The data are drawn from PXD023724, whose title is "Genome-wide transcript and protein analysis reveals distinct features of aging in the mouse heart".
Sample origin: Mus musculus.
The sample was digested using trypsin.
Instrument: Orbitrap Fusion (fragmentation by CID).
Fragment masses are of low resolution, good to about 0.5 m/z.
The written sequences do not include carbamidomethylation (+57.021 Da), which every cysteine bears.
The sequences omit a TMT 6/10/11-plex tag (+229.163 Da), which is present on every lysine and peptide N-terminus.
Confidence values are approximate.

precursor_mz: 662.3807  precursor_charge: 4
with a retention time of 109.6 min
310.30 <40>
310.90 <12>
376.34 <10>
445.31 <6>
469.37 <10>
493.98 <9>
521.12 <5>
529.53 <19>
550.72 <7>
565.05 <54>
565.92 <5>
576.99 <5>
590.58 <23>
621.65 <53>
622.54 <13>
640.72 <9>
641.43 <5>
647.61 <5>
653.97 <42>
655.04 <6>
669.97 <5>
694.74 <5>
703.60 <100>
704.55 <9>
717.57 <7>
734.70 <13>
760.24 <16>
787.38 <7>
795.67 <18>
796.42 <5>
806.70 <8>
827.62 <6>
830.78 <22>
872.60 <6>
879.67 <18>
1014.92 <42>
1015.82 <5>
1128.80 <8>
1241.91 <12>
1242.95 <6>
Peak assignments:
- y3 2+, 310.30
- y1, 376.34
- b5 2+, 445.31
- y10 3+, 469.37
- b6 2+, 493.98
- b7 2+, 529.53
- b8 2+, 565.05
- y8 2+, 590.58
- b9 2+, 621.65
- b10 2+, 669.97
- y10 2+, 703.60
- y4-NH3, 717.57
- b11 2+ or y4, 734.70
- y11 2+, 760.24
- y12 2+, 795.67
- y13 2+ or y5-NH3, 830.78
- b5-NH3, 872.60
- y14 2+, 879.67
- b16 2+, 1014.92
- b8, 1128.80
- b9, 1241.91
- b9 13C, 1242.95
Best candidate: YRILNPAAIPEGQFIDSRK
Chance of being right: 99%
Also possible: none
Mods: only the fixed ones
Calculated monoisotopic mass: 2645.5059 Da
Precursor error: -4.6 ppm
Share of listed intensity explained: 76%
Bonds covered: 9 of 18
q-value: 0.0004
Residues the ladder does not order: Y1-N5, G12-D16, S17-R18